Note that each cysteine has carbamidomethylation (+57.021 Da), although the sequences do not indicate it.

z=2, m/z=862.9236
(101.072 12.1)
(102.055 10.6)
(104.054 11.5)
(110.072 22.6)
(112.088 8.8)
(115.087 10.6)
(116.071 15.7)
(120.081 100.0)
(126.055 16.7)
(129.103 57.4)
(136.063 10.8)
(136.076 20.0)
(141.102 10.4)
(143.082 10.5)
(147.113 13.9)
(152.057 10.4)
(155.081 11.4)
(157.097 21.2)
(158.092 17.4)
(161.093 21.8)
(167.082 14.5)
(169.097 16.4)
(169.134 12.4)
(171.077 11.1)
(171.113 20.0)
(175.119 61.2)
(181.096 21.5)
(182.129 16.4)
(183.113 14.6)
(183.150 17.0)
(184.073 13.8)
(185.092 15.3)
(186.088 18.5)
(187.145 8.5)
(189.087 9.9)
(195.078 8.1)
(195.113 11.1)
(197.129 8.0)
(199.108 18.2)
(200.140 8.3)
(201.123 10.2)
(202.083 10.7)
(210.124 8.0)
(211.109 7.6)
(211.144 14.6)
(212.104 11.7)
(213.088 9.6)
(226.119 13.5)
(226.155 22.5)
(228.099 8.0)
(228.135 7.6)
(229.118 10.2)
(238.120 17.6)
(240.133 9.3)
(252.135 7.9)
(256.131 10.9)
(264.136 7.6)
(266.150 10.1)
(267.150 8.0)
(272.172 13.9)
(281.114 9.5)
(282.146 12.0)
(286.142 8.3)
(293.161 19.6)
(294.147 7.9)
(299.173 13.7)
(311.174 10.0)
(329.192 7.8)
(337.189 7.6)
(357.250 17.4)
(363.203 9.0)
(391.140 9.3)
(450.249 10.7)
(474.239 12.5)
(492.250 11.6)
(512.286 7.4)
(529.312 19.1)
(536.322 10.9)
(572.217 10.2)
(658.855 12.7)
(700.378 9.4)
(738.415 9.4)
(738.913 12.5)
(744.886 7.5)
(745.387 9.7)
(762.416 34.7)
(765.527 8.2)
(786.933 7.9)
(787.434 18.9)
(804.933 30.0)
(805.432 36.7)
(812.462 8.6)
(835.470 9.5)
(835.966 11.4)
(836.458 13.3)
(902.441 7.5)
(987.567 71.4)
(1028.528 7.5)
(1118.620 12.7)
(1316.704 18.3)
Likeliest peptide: QVT[Phospho]PTMPKPEFITR
ID confidence: 0.99
Mass error: -2.4 ppm | Cleavages seen: 7 of 13 | Organism: Neurospora crassa | Observed mass: 1723.833 Da | Residues whose order the peaks leave open: Q1-V2, P4-T5, P7-K8, P9-E10, F11-T13
Peak identities: 101.07 is a1, 102.06 is immonium E, 104.05 is immonium M, 112.09 is immonium R-NH3, 120.08 is immonium F, 158.09 is y1-NH3, 175.12 is y1, 200.14 is a2, 210.12 is b2-H2O, 211.11 is b2-NH3, 228.14 is b2, 311.17 is b3-H3PO4, 391.14 is b3-H2O, 536.32 is y4, 658.86 is y11^2+, 700.38 is y12-H3PO4^2+, 745.39 is y6-NH3, 762.42 is y6, 987.57 is y8, 1118.62 is y9, 1316.70 is y11

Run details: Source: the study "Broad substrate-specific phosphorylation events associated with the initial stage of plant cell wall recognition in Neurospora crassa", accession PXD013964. The analysed material came from Neurospora crassa. Sample conditions: strain: FGSC 2489; genotype: wild type; medium: Vogel's salts, pre-grown on 2% sucrose; treatment: cellobiose; dose: 0.5%; time: 2 minute; extract: IMAC phosphopeptide enrichment. Proteins were subjected to digestion with trypsin. Data were collected on Q Exactive.